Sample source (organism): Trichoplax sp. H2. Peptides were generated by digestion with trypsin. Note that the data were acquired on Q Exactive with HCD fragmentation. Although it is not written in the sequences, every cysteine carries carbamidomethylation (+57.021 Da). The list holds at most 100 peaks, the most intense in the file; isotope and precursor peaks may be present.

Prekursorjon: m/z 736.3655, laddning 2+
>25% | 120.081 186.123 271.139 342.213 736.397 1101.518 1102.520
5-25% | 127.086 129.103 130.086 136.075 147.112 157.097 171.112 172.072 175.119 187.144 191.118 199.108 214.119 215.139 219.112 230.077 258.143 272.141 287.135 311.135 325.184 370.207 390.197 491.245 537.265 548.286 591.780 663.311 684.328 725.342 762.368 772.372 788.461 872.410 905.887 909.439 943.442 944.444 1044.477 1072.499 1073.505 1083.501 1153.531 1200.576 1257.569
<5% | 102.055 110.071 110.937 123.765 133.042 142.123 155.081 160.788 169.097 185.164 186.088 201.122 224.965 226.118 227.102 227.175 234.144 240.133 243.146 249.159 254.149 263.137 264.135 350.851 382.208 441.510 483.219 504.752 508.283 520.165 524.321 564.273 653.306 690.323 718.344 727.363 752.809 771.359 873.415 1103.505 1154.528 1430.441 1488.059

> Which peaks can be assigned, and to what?
120.081 immonium F
129.103 y1-H2O
130.086 y1-NH3
133.042 immonium C(cam)
136.075 immonium Y
147.112 y1
187.144 a2
215.139 b2
254.149 b3-H2O
287.135 int. TGQ
382.208 b4-H2O
548.286 y4
591.780 y9-H2O²⁺
663.311 y5
727.363 precursor-H2O²⁺
762.368 y6
909.439 y7
1072.499 y8
1073.505 y8 13C
1200.576 y9
1257.569 y10

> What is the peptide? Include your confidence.
ITGQYFVDCQIK (confident, 99%)
Probable co-eluting peptide: VGNVGTATSFFNEK (2+, m/z 735.86): b2 157.097, b3 271.139, b4 370.207, y3 390.197, y4 537.265, y7 872.410, y10 1101.518